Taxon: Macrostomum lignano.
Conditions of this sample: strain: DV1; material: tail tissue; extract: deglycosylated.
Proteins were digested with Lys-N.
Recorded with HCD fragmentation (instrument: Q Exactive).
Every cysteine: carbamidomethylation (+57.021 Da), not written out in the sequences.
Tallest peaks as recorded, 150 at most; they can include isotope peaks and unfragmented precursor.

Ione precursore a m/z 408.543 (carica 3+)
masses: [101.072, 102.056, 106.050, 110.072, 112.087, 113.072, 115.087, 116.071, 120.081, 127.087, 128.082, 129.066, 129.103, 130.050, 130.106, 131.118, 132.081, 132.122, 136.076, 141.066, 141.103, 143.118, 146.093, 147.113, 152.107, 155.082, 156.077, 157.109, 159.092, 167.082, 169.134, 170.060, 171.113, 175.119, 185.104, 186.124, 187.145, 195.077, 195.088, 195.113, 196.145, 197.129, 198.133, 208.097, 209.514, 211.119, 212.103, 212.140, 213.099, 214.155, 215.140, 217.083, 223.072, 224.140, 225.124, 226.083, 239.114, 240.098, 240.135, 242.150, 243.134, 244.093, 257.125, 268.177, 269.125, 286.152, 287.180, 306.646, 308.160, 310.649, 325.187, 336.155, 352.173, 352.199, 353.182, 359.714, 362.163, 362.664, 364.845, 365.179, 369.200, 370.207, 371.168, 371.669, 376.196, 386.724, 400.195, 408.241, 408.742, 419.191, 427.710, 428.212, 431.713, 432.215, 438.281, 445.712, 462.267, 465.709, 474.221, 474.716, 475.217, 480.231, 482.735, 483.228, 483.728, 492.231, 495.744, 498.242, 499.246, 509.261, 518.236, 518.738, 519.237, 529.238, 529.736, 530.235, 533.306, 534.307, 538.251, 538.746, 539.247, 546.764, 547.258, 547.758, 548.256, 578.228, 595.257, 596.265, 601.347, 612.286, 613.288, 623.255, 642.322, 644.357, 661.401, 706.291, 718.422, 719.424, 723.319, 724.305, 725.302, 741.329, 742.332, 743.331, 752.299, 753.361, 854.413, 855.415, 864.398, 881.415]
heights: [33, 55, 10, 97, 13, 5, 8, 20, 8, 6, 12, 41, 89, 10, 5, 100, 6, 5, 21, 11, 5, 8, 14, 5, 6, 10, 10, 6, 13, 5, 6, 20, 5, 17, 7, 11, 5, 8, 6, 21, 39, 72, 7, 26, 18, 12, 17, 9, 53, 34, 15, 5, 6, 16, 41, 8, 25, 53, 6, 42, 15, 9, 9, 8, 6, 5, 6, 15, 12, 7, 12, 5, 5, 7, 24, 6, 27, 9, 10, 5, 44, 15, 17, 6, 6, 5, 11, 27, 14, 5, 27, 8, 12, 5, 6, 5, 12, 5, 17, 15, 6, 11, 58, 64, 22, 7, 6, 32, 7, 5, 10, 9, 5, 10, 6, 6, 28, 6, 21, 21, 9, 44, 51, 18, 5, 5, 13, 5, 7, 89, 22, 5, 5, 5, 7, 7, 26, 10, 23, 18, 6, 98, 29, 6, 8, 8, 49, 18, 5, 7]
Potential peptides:
* LQQLENERHG: 98%
Matched intensity: 52%; Bond coverage: 7 of 9; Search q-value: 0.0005; Cleavage: one end was not made by the enzyme
Peak labels: y6 at 741.329 | immonium H at 110.072 | y5 at 612.286 | y8-17^2 at 483.228 | y8-18^2 at 482.735 | immonium E at 102.056 | y2 at 213.099 | y9-17^2 at 547.258 | y7 at 854.413 | y3 at 369.200 | y9-18^2 at 546.764 | b2 at 242.150 | b2-17 at 225.124 | a2 at 214.155 | immonium Q at 101.072 | y4 at 498.242 | y6 M+1 at 742.332 | y7^2 at 427.710 | y6-18^2 at 362.163 | b3-17 at 353.182 | y6-18 at 723.319 | y8-17^2 M+1 at 483.728 | y5 M+1 at 613.288 | y7 M+1 at 855.415 | y6-17 at 724.305 | y9-17^2 M+1 at 547.758 | y6^2 at 371.168 | b2-18 at 224.140 | y5^2 at 306.646 | LE-28 internal at 215.140 | QQL internal at 370.207 | LE internal at 243.134 | y5-17 at 595.257 | immonium R-17 at 112.087 | y4-18 at 480.231 | NER internal at 400.195 | ENER internal at 529.238 | QQ internal at 257.125 | EN internal at 244.093 | y6-18^2 M+1 at 362.664 | y7^2 M+1 at 428.212 | EN-18 internal at 226.083 | y4 M+1 at 499.246 | y3^2 at 185.104 | b3-18 at 352.199 | y2-18 at 195.088 | y6-17 M+1 at 725.302 | y6 M+2 at 743.331 | y6^2 M+1 at 371.669 | y3-17 at 352.173 | ER internal at 286.152 | y9-17^2 M+2 at 548.256 | y5-17 M+1 at 596.265